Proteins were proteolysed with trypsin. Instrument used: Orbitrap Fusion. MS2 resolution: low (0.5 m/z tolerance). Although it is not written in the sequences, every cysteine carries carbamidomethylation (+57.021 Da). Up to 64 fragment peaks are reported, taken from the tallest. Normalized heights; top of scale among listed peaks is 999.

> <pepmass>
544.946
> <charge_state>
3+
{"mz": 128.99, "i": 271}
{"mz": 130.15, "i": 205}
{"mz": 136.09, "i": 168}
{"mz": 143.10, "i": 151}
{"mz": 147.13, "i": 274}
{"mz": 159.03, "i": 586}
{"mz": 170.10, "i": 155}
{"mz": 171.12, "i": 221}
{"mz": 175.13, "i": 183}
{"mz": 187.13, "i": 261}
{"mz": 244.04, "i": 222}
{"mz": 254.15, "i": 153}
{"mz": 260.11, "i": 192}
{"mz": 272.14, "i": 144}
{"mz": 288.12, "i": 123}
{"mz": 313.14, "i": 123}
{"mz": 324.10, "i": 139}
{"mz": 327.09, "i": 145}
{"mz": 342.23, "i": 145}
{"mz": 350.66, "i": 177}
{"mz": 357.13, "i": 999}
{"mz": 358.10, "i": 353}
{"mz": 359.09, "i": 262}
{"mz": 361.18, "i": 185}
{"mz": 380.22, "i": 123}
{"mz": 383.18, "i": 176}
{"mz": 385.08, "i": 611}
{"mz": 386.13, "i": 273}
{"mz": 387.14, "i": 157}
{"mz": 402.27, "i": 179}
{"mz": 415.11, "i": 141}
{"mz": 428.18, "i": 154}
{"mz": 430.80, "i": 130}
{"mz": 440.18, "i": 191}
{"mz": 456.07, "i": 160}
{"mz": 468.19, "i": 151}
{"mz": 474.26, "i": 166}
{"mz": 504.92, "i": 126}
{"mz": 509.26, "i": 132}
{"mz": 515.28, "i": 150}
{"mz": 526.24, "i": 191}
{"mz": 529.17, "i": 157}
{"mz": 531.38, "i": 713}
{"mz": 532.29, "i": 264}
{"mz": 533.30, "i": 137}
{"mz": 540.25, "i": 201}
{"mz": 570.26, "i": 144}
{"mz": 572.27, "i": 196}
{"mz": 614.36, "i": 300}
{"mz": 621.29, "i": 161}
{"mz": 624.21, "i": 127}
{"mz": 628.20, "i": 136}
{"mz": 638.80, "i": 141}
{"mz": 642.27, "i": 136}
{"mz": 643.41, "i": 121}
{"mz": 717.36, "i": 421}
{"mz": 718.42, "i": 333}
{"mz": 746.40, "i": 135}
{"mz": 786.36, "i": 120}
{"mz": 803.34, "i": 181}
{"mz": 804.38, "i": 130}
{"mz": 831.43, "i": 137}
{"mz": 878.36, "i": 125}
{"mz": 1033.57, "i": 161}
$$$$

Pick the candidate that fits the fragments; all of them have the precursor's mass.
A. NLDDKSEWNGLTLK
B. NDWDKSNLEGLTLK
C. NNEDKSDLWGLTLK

Choice C (NNEDKSDLWGLTLK). Matched b and y ion counts: 7 for A, 9 for B and 12 for C.

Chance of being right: 99%
Matched peaks: 147.13 (y1); 260.11 (y2); 361.18 (y3); 474.26 (y4); 531.38 (y5); 717.36 (y6); 638.80 (y11^2); 803.34 (b7); 402.27 (b7^2); 456.07 (b4-NH3); 159.03 (imm W); 532.29 (y5 isotope)